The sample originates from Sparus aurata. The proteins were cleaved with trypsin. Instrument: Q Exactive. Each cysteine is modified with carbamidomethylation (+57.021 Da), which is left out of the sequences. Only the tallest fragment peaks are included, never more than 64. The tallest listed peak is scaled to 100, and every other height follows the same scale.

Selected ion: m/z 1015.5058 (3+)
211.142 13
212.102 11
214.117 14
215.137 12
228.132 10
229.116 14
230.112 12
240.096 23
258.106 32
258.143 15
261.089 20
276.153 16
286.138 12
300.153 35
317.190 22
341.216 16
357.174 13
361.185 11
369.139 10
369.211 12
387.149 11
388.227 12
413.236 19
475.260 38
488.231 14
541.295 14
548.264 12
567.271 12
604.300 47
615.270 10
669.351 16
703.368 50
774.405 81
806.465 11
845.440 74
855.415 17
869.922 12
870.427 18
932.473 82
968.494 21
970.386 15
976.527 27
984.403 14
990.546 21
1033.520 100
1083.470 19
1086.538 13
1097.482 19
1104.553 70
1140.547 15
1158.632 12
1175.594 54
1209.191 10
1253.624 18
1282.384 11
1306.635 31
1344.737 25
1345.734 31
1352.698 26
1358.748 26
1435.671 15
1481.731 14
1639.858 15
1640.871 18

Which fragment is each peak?
int SAA-H2O at 212.102 | int AAA at 214.117 | int DL at 229.116 | int SAA at 230.112 | int EQ-H2O at 240.096 | int EQ at 258.106 | int EM at 261.089 | int LGD at 286.138 | b3 at 300.153 | y3 at 317.190 | int VEQ at 357.174 | int EQE-H2O at 369.139 | int EQE at 387.149 | y4 at 388.227 | b4 at 413.236 | y5 at 475.260 | b5 at 541.295 | y6 at 604.300 | b6 at 669.351 | y7 at 703.368 | y8 at 774.405 | y9 at 845.440 | b8 at 855.415 | y10 at 932.473 | b9 at 968.494 | y11 at 1033.520 | y12-H2O at 1086.538 | y12 at 1104.553 | b11 at 1140.547 | y13 at 1175.594 | b12 at 1253.624 | y14 at 1306.635 | b13 at 1352.698 | y15 at 1435.671 | b14 at 1481.731

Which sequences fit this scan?
GLELQQGELGDLVEQEMAATSAAVESAAAR 90%
Probable co-eluting peptide: HLEGMSDEAIMELNLPTGIPILYELDK (3+), giving b9 at 970.386 | y8 at 990.546 | b10 at 1083.470 | y12 at 1358.748